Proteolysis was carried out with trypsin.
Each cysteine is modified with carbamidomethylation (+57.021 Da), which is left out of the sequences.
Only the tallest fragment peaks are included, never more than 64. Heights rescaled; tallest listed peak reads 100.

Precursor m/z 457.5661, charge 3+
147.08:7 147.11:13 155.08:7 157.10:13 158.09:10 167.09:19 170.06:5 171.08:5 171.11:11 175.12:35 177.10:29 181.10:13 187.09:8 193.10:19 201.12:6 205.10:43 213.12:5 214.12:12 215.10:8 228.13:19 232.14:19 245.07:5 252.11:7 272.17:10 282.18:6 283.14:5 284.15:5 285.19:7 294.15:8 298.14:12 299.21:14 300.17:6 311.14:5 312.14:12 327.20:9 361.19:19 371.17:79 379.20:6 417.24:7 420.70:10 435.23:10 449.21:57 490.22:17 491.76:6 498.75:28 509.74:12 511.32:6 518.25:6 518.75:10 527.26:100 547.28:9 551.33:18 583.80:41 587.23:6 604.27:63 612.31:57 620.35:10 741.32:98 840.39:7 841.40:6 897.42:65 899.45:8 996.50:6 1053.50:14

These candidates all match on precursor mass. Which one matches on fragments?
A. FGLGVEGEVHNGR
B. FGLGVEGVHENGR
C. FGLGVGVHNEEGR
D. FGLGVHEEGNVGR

C
Matched b and y ions by option: 11 for A, 11 for B, 18 for C and 11 for D.

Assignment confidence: 0.99
Ion assignments: internal GV = 157.10 | y1-NH3 = 158.09 | internal GL = 171.11 | y1 = 175.12 | a2 = 177.10 | y3²⁺ = 181.10 | b2-H2O = 187.09 | b2 = 205.10 | internal GVG = 214.12 | internal GLG = 228.13 | y2 = 232.14 | internal HN = 252.11 | internal GVH = 294.15 | b3-H2O = 300.17 | internal GLGV = 327.20 | y3 = 361.19 | y6²⁺ = 371.17 | y7²⁺ = 420.70 | y8²⁺ = 449.21 | y4 = 490.22 | y9²⁺ = 498.75 | y10-H2O²⁺ = 518.25 | y10-NH3²⁺ = 518.75 | y10²⁺ = 527.26 | y11²⁺ = 583.80 | y5 = 604.27 | y12²⁺ = 612.31 | y6 = 741.32 | y7 = 840.39 | y8 = 897.42 | y10 = 1053.50